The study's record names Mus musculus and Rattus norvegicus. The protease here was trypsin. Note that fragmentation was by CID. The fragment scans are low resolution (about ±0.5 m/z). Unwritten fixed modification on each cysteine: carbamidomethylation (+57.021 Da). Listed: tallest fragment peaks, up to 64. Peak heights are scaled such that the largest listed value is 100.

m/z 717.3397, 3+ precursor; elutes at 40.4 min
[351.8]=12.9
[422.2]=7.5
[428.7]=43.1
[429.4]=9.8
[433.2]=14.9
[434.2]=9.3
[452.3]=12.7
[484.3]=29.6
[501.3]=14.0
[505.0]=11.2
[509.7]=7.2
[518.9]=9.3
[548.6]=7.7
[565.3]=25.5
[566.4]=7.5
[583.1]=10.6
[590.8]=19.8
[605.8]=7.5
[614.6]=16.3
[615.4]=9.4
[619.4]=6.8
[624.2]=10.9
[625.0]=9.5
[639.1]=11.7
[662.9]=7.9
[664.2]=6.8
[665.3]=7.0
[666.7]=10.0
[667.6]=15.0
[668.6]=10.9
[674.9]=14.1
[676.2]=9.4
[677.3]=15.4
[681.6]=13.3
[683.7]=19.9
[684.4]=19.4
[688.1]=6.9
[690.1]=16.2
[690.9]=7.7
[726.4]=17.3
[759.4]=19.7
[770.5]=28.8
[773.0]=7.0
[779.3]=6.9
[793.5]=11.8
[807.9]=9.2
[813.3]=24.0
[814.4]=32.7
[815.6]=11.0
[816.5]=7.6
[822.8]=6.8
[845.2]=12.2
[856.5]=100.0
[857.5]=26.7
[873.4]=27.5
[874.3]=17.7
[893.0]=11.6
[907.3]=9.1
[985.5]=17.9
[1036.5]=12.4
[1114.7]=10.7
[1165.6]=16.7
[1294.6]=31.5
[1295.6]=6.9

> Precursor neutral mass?
From (m/z − 1.00728) × 3 we get 2148.997 Da.

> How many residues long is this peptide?
17 residues.

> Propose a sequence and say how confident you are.
SQREPQFYEEPGHLNYR (prob. 99%)

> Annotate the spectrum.
m/z 856.5: y7
m/z 428.7: y7^2
m/z 1294.6: b10
m/z 484.3: y8-H2O^2 or b4-NH3
m/z 873.4: b7
m/z 857.5: y7 isotope
m/z 565.3: y4
m/z 759.4: y6
m/z 985.5: y8
m/z 874.3: b7 isotope
m/z 726.4: b6
m/z 1165.6: b9
m/z 501.3: b4
m/z 351.8: y5^2
m/z 452.3: y3
m/z 1036.5: b8
m/z 793.5: b13^2
m/z 1114.7: y9
m/z 518.9: b8^2
m/z 907.3: b15^2
m/z 566.4: y4 isotope
m/z 509.7: b8-H2O^2
m/z 1295.6: b10 isotope

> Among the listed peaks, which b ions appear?
b4, b6, b7, b8, b9, b10, b13 and b15.

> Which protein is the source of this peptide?
Regulating synaptic membrane exocytosis protein 2 (Rims2, Q9EQZ7, Mus musculus), residues 318 to 334.

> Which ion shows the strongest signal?
The peak at m/z 856.5 comes from y7, that is, the last 7 residues (PGHLNYR), charge 1+.

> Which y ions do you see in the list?
y3, y4, y5, y6, y7, y8 and y9.